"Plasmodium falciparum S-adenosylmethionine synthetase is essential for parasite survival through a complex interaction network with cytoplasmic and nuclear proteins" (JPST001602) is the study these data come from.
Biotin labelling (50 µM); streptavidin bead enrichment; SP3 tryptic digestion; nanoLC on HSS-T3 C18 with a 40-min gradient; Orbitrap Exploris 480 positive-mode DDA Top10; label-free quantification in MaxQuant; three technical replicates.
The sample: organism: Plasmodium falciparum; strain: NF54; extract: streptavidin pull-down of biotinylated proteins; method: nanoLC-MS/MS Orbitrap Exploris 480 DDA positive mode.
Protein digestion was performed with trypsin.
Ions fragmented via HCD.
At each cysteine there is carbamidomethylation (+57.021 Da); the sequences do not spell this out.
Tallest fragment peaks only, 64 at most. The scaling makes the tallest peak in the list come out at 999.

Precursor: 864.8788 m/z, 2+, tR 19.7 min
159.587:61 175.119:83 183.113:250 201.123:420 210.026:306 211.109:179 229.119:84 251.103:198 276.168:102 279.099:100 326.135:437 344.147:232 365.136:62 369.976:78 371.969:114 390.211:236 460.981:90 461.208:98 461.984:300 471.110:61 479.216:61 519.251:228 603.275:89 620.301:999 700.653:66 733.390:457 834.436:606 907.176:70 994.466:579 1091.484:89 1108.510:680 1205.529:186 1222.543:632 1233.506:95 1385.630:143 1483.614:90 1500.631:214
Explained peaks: 175.119 -> y1, 276.168 -> y2, 390.211 -> y3, 519.251 -> y4, 620.301 -> y5, 733.390 -> y6, 834.436 -> y7, 994.466 -> y8, 1108.510 -> y9, 1222.543 -> y10, 1385.630 -> y11, 1500.631 -> y12, 229.119 -> b2, 344.147 -> b3, 603.275 -> y5-NH3, 1091.484 -> y9-NH3, 1205.529 -> y10-NH3, 1483.614 -> y12-NH3, 211.109 -> b2-H2O, 326.135 -> b3-H2O, 201.123 -> a2, 251.103 -> internal DY-CO, 279.099 -> internal DY
Sequence: EVDYNNCTITENTR
Match confidence: 0.99
PTMs: only the fixed ones; Theoretical neutral mass: 1727.7421 Da; Precursor mass error: +0.6 ppm; Matched intensity: 80%; Cleavages seen: 12 of 13; Neutral mass: 1727.743 Da